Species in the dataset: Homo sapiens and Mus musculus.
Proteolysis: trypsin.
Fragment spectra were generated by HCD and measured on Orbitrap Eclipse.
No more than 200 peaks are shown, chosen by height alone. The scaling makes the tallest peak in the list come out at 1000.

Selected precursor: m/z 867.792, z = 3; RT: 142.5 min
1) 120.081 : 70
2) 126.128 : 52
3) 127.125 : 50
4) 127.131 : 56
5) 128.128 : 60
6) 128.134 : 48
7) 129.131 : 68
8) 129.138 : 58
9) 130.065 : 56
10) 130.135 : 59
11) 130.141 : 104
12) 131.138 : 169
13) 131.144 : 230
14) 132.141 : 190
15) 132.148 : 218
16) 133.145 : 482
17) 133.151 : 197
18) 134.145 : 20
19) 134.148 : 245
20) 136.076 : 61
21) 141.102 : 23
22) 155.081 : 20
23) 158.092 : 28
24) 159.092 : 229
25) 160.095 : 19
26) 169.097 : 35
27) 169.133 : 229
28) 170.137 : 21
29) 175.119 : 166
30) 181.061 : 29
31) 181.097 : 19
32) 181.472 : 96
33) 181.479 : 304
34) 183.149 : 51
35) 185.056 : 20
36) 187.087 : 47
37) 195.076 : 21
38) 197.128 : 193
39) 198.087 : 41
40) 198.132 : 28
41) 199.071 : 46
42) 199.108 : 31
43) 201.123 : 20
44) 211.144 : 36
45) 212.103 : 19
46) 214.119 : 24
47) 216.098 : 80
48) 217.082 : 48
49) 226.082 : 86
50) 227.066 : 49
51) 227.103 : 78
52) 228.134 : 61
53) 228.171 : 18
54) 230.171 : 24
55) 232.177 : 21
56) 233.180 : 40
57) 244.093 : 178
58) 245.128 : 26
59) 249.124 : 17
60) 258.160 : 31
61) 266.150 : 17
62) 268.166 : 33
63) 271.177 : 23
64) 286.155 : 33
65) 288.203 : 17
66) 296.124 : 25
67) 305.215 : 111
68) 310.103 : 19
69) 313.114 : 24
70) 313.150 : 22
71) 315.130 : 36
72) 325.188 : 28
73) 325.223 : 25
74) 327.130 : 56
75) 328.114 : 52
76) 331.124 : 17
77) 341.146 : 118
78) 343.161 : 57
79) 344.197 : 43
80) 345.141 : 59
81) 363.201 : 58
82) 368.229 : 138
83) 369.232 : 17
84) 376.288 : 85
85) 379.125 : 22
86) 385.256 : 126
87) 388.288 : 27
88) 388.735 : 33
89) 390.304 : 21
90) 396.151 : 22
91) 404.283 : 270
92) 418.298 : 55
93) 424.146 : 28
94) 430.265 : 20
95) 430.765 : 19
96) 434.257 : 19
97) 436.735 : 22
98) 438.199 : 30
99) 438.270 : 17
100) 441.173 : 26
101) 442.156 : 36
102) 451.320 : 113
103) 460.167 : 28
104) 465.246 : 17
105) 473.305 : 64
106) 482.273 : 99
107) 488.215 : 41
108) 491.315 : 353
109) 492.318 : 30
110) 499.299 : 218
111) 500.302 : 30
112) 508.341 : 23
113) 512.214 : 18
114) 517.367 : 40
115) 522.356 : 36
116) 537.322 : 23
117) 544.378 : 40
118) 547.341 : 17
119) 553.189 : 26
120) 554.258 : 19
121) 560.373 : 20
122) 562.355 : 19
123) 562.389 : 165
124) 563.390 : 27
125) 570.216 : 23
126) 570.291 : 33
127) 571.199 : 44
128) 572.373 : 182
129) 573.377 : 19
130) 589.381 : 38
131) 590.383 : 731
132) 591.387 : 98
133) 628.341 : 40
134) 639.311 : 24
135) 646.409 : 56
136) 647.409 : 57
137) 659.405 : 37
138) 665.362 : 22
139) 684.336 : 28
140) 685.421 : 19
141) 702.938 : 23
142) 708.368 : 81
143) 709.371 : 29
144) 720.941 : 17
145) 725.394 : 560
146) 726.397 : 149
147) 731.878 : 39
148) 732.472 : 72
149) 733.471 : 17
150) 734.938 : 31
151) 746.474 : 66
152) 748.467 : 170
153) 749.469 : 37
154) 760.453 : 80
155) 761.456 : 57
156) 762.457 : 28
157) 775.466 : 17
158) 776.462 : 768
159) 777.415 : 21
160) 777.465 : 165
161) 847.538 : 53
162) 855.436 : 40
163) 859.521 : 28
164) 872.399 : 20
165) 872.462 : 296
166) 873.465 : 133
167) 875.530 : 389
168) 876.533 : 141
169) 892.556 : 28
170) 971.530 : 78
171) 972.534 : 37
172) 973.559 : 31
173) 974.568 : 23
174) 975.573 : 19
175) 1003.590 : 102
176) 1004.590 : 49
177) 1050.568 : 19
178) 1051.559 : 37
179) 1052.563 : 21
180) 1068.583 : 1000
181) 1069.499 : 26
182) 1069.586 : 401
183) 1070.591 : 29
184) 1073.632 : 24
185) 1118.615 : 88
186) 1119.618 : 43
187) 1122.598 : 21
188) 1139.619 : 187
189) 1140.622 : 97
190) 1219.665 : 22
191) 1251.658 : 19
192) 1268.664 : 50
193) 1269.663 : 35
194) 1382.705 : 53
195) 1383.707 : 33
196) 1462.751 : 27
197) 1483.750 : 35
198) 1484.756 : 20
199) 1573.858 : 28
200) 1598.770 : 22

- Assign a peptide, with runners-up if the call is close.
  * (tmtpro)-VSVWVQDTNEAPVFPENPLR (prob. 0.99)

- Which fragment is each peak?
  175.119: y1 | 288.203: y2 | 385.256: y3 | 499.299: y4 | 628.341: y5 | 725.394: y6 | 363.201: y6++ | 872.462: y7 | 436.735: y7++ | 971.530: y8 | 1068.583: y9 | 1139.619: y10 | 1268.664: y11 | 1382.705: y12 | 1483.750: y13 | 1598.770: y14 | 404.283: b1 | 491.315: b2 | 590.383: b3 | 776.462: b4 | 875.530: b5 | 1003.590: b6 | 1118.615: b7 | 1219.665: b8 | 1462.751: b10 | 158.092: y1-NH3 | 271.177: y2-NH3 | 368.229: y3-NH3 | 482.273: y4-NH3 | 708.368: y6-NH3 | 855.436: y7-NH3 | 1050.568: y9-H2O | 1051.559: y9-NH3 | 1122.598: y10-NH3 | 473.305: b2-H2O | 572.373: b3-H2O | 376.288: a1 | 562.389: a3 | 748.467: a4 | 847.538: a5 | 141.102: internal AP-CO | 169.097: internal AP | 169.133: internal PV-CO | 183.149: internal PL-CO | 197.128: internal PV | 198.087: internal TN-H2O | 199.071: internal DT-H2O | 199.108: internal PE-CO | 211.144: internal PL | 212.103: internal NP | 216.098: internal TN | 217.082: internal DT | 227.103: internal PE | 228.134: internal VQ | 244.093: internal QD | 245.128: internal FP | 258.160: internal VW-CO | 268.166: internal APV | 286.155: internal VW | 313.114: internal DTN-H2O | 315.130: internal NEA | 325.188: internal NPL | 327.130: internal QDT-H2O | 331.124: internal DTN | 341.146: internal PEN | 343.161: internal VQD | 344.197: internal PVF | 345.141: internal QDT | 438.199: internal PENP | 460.167: internal DTNE | 488.215: internal FPEN | 570.291: internal PVFPE | 684.336: internal PVFPEN | 120.081: imm F | 159.092: imm W | 305.215: intact tag | 126.128: tag reporter | 127.125: tag reporter | 127.131: tag reporter | 128.128: tag reporter | 128.134: tag reporter | 129.131: tag reporter | 129.138: tag reporter | 130.135: tag reporter | 130.141: tag reporter | 131.138: tag reporter | 131.144: tag reporter | 132.141: tag reporter | 132.148: tag reporter | 133.145: tag reporter | 133.151: tag reporter | 134.145: tag reporter | 134.148: tag reporter | 160.095: imm W isotope | 170.137: internal PV-CO isotope | 198.132: internal PV isotope | 369.232: y3-NH3 isotope | 492.318: b2 isotope | 500.302: y4 isotope | 563.390: a3 isotope | 573.377: b3-H2O isotope | 591.387: b3 isotope | 709.371: y6-NH3 isotope | 726.397: y6 isotope | 749.469: a4 isotope | 777.465: b4 isotope | 873.465: y7 isotope | 876.533: b5 isotope | 972.534: y8 isotope | 1004.590: b6 isotope | 1052.563: y9-NH3 isotope | 1069.586: y9 isotope | 1070.591: y9 2nd isotope | 1119.618: b7 isotope | 1140.622: y10 isotope | 1269.663: y11 isotope | 1383.707: y12 isotope | 1484.756: y13 isotope

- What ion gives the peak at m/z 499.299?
  The ion observed at m/z 499.299 is y4. It represents the last 4 residues (NPLR), charge 1+.

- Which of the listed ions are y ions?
  y1, y2, y3, y4, y5, y6, y7, y8, y9, y10, y11, y12, y13 and y14.

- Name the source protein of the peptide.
  Cadherin-15 (Cdh15, P33146, Mus musculus), residues 361 to 380.

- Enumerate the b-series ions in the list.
  b1, b2, b3, b4, b5, b6, b7, b8 and b10.